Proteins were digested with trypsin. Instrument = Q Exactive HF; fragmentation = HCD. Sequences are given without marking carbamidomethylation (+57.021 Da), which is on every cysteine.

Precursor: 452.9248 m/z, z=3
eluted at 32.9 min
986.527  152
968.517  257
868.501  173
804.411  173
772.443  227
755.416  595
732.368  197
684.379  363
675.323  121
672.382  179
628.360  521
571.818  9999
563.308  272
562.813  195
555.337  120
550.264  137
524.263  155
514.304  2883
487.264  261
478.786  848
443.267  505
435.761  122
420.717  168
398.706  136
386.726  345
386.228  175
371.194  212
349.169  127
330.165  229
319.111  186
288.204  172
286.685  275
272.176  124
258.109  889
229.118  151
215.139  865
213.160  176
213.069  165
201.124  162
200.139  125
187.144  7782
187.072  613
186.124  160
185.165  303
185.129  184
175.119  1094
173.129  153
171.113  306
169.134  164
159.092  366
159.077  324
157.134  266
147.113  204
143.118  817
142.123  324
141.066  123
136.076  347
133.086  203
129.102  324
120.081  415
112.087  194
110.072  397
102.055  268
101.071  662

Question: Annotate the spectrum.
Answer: 101.071 = Q immonium, 102.055 = E immonium, 112.087 = R-NH3 immonium, 157.134 = int(AL-CO), 159.077 = int(DA-CO), 175.119 = y1, 185.129 = int(AL), 187.072 = int(DA), 187.144 = a2, 201.124 = int(ID-CO), 215.139 = b2, 229.118 = int(ID), 258.109 = int(EQ), 286.685 = y4++, 330.165 = b3, 371.194 = int(EQI), 386.726 = y6++, 443.267 = y7++, 478.786 = y8++, 514.304 = y9++, 555.337 = y4-NH3, 562.813 = y10-H2O++, 563.308 = y10-NH3++, 571.818 = y10++, 628.360 = y11++, 684.379 = y5-NH3, 755.416 = y6-NH3, 772.443 = y6, 868.501 = y7-NH3

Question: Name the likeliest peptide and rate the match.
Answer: TIDAALAEQIRR - 99%

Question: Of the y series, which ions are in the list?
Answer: y1, y4, y6, y7, y8, y9, y10 and y11.